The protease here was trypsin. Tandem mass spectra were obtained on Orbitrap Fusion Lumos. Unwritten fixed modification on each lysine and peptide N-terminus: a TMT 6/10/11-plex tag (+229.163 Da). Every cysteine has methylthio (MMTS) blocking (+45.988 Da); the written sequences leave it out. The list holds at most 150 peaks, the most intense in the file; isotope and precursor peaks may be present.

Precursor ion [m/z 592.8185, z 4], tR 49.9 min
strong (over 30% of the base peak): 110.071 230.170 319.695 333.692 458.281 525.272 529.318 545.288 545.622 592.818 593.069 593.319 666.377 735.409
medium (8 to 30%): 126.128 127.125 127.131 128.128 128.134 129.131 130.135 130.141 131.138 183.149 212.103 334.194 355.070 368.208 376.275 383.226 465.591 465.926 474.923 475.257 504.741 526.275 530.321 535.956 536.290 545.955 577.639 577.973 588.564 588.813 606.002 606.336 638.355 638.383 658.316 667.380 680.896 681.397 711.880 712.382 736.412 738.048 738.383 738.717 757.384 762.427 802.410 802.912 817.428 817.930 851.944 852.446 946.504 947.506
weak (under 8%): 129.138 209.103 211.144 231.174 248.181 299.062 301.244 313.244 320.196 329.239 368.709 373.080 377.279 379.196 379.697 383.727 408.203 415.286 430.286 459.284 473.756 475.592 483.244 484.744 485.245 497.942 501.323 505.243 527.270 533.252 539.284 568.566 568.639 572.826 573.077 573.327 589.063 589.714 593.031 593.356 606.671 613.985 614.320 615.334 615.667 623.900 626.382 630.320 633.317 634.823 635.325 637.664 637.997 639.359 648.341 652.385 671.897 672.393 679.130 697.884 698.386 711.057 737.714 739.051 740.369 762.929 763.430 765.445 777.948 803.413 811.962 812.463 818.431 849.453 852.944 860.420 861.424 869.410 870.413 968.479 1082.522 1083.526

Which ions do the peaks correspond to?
{"376.275": "y1", "525.272": "y2", "638.355": "y3", "735.409": "y4", "368.208": "y4^2", "849.453": "y5", "946.504": "y6", "473.756": "y6^2", "652.385": "y7^2", "680.896": "y8^2", "802.410": "y9^2", "851.944": "y10^2", "613.985": "y11^3", "637.664": "y12^3", "329.239": "b1", "458.281": "b2", "529.318": "b3", "666.377": "b4", "333.692": "b4^2", "765.445": "b5", "383.226": "b5^2", "504.741": "b6^2", "533.252": "b7^2", "711.880": "b8^2", "474.923": "b8^3", "817.428": "b10^2", "545.288": "b10^3", "577.639": "b11^3", "615.334": "b12^3", "301.244": "a1", "430.286": "a2", "501.323": "a3", "638.383": "a4", "588.564": "precursor-NH3^4", "592.818": "precursor^4", "183.149": "int PI-CO", "209.103": "int AH", "211.144": "int PI", "212.103": "int PN", "415.286": "int GK", "626.382": "int GKPN", "658.316": "int Y(ph)GK", "757.384": "int VY(ph)GK", "110.071": "imm H", "230.170": "tag ion", "126.128": "tag reporter", "127.125": "tag reporter", "127.131": "tag reporter", "128.128": "tag reporter", "128.134": "tag reporter", "129.131": "tag reporter", "129.138": "tag reporter", "130.135": "tag reporter", "130.141": "tag reporter", "131.138": "tag reporter", "231.174": "tag ion iso1", "334.194": "b4^2 iso1", "368.709": "y4^2 iso1", "377.279": "y1 iso1", "383.727": "b5^2 iso1", "459.284": "b2 iso1", "475.257": "b8^3 iso1", "475.592": "b8^3 iso2", "505.243": "b6^2 iso1", "526.275": "y2 iso1", "530.321": "b3 iso1", "545.622": "b10^3 iso1", "545.955": "b10^3 iso2", "577.973": "b11^3 iso1", "588.813": "precursor-NH3^4 iso1", "589.063": "precursor-NH3^4 iso2", "593.069": "precursor^4 iso1", "593.319": "precursor^4 iso2", "614.320": "y11^3 iso1", "615.667": "b12^3 iso1", "637.997": "y12^3 iso1", "639.359": "y3 iso1", "667.380": "b4 iso1", "681.397": "y8^2 iso1", "712.382": "b8^2 iso1", "736.412": "y4 iso1", "802.912": "y9^2 iso1", "803.413": "y9^2 iso2", "817.930": "b10^2 iso1", "818.431": "b10^2 iso2", "852.446": "y10^2 iso1", "852.944": "y10^2 iso2", "947.506": "y6 iso1"}

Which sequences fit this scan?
{"VEAHVY(ph)GKPNPICK": "99%"}

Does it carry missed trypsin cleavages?
No.

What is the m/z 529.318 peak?
At m/z 529.318 the ion is b3, which denotes the first 3 residues (VEA), charge 1+.

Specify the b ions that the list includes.
b1, b2, b3, b4, b5, b6, b7, b8, b10, b11 and b12.